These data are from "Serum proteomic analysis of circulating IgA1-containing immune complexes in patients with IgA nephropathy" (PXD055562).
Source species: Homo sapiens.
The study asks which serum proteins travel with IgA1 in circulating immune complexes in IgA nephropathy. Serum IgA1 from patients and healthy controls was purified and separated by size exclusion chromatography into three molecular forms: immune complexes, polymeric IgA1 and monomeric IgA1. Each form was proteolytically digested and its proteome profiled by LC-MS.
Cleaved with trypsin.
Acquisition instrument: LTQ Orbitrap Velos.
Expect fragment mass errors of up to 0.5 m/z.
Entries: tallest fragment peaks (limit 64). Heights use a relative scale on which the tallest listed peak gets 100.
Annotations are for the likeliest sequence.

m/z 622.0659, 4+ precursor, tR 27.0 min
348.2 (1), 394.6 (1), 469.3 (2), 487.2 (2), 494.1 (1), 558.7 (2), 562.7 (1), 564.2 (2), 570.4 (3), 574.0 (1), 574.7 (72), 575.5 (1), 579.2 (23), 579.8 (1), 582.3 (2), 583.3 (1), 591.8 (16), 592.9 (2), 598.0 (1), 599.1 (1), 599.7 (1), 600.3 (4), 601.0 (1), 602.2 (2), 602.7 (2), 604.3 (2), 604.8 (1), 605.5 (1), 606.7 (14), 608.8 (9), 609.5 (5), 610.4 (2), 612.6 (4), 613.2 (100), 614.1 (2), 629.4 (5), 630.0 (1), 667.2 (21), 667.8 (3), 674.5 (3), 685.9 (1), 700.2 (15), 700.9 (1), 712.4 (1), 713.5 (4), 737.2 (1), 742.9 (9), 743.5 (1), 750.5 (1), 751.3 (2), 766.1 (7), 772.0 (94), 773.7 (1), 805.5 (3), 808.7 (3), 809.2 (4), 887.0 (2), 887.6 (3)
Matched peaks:
ion	m/z
y16+++	591.8
y18+++ +LL	667.2
y19+++ +V	700.2
y20+++ +Q	742.9
y21+++ +S	772.0
b6	600.3
b7 +L	713.5
b6-H2O	582.3
Suggested sequence: ATSQVLLPSKDVMQGTDEHVVCK (prob. 0.90)
Mods: none | Share of listed intensity explained: 35% | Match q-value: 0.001 | Source protein: Immunoglobulin heavy constant mu (IGHM, P01871) | Protein's organism: Homo sapiens | Observed mass: 2484.234 Da | Termini: one end was not made by the enzyme | Order taken from the database: A1-T2, P8-K23